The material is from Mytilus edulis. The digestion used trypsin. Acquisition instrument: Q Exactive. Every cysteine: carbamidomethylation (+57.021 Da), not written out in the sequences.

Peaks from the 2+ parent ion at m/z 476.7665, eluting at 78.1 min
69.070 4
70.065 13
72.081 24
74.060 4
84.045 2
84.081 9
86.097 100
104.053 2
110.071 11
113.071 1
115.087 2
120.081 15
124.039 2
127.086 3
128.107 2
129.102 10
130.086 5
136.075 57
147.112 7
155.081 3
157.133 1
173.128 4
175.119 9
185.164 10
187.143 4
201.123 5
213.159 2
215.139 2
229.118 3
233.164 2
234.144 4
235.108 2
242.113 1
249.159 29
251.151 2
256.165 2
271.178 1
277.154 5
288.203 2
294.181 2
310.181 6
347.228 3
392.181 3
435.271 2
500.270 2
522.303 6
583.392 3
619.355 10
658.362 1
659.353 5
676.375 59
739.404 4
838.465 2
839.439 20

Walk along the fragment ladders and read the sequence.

The precursor sits at m/z 476.7665 with charge 2+, so the neutral mass is 951.518 Da.

From the C-terminus, the y series, with water plus one proton (19.018) as its origin:
y1 175.119: +156.101 = R
y2 288.203: +113.084 = L/I
y3 435.271: +147.068 = F
y4 522.303: +87.032 = S
y5 619.355: +97.052 = P
y6 676.375: +57.020 = G
y7 839.439: +163.064 = Y
Remainder from the last y ion to MH+: 113.09 = L/I

Assigned peptide IYGPSFLR, theoretical mass 951.518 Da. The mass differences alone cannot distinguish L from I.

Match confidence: 0.99
Fragment matches: 86.097 (imm L/I) | 676.375 (y6) | 136.075 (imm Y) | 249.159 (a2) | 839.439 (y7) | 120.081 (imm F) | 70.065 (imm P) | 619.355 (y5) | 175.119 (y1) | 310.181 (y5++) | 522.303 (y4) | 277.154 (b2) | 659.353 (y6-NH3) | 155.081 (internal-GP) | 127.086 (internal-GP-CO) | 435.271 (y3) | 235.108 (internal-SF) | 288.203 (y2) | 271.178 (y2-NH3) | 658.362 (y6-H2O) | 242.113 (internal-GPS)